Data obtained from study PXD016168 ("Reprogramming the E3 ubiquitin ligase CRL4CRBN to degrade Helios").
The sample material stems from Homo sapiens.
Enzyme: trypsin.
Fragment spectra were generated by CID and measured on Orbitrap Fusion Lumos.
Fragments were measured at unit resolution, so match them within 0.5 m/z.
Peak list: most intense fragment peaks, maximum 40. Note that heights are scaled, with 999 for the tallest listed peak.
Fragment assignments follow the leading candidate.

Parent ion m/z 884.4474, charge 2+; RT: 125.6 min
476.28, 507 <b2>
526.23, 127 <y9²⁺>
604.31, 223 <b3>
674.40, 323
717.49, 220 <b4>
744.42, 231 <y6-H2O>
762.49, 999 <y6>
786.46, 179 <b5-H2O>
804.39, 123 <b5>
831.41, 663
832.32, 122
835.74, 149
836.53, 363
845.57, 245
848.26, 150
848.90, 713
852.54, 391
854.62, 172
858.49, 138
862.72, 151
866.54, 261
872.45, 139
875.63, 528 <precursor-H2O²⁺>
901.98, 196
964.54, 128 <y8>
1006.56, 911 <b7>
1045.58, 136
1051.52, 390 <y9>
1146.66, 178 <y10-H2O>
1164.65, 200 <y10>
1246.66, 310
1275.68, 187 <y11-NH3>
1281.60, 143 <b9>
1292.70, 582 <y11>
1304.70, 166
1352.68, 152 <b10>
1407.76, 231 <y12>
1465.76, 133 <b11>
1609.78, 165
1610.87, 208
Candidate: [+229.1629]-MDQLSSDFQALQR
ID confidence: very high
Mods: a TMT 6/10/11-plex tag on the N-terminus
Formula: C72[13C]4H123N20[15N]O25S
Calculated monoisotopic mass: 1766.8824 Da
Error: -1.2 ppm
Share of listed intensity explained: 55%
Bond coverage: 9 of 12
Observed mass: 1766.880 Da
Residues the ladder does not order: S6-D7, F8-Q9, Q12-R13